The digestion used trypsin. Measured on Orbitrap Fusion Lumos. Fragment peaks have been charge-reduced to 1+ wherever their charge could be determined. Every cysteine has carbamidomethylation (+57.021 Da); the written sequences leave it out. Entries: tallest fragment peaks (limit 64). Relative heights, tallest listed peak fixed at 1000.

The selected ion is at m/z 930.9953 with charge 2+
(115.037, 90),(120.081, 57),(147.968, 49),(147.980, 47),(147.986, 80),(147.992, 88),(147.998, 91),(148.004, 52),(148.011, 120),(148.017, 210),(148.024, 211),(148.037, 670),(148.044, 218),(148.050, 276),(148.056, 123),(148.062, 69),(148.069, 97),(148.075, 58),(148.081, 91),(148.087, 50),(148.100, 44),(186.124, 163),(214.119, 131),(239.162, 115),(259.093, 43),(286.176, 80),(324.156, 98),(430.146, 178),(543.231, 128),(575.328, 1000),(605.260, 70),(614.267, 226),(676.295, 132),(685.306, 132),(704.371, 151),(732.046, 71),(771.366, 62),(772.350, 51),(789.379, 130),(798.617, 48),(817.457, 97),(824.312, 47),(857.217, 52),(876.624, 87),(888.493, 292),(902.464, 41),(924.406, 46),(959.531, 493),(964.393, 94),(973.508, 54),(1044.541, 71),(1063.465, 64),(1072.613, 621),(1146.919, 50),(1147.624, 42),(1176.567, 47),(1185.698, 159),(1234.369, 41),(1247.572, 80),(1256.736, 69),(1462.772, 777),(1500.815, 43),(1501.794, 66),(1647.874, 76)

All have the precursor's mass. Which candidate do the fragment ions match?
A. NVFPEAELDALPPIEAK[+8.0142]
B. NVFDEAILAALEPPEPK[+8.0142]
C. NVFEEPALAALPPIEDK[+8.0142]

B
b and y ion matches: 3 for A, 17 for B and 4 for C.

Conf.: very high
Peak assignments: 120.081 -> immonium F, 186.124 -> a2, 214.119 -> b2, 324.156 -> int EPP, 575.328 -> y5, 605.260 -> b5, 676.295 -> b6, 704.371 -> y6, 771.366 -> b7-H2O, 772.350 -> b7-NH3, 789.379 -> b7, 817.457 -> y7, 888.493 -> y8, 902.464 -> b8, 959.531 -> y9, 973.508 -> b9, 1044.541 -> b10, 1072.613 -> y10, 1185.698 -> y11, 1256.736 -> y12, 1462.772 -> b14-H2O, 1500.815 -> y14, 1647.874 -> y15